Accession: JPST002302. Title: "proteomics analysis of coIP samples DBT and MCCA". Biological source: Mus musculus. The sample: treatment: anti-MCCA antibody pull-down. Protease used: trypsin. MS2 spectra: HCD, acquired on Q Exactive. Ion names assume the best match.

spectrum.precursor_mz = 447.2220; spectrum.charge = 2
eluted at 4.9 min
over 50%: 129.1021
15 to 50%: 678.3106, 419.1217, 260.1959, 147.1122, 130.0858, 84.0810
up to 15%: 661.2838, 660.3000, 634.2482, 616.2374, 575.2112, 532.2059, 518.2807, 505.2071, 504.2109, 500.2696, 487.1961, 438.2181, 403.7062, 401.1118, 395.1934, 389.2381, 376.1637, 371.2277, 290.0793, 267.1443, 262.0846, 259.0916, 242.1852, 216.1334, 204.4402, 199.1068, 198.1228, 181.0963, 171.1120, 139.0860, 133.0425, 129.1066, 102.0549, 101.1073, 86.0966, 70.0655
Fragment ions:
84.0810,K-17 immonium
86.0966,L/I immonium
101.1073,K immonium
102.0549,E immonium
129.1021,y1-18
130.0858,y1-17
133.0425,C(cam) immonium
147.1122,y1
198.1228,b2-18
199.1068,b2-17
216.1334,b2
242.1852,y2-18
259.0916,internal-EE
260.1959,y2
262.0846,internal-C(cam)E-28
290.0793,internal-C(cam)E
371.2277,y3-18
376.1637,b3
389.2381,y3
395.1934,y6-17^2
401.1118,internal-C(cam)EE-18
403.7062,y6^2
419.1217,internal-C(cam)EE
438.2181,prec-18^2
487.1961,b4-18
500.2696,y4-18
505.2071,b4
518.2807,y4
532.2059,internal-C(cam)EEI
616.2374,b5-18
634.2482,b5
660.3000,y5-18
661.2838,y5-17
678.3106,y5
Proposed sequence: SKC(cam)EEIK - very likely
Chemical formula: C36H64N10O14S
Monoisotopic mass: 892.4324 Da
Error: -3.3 ppm
Explained intensity: 95%
Backbone bonds with an ion: 6 of 6
Precursor neutral mass: 892.429 Da
Residues whose order the peaks leave open: none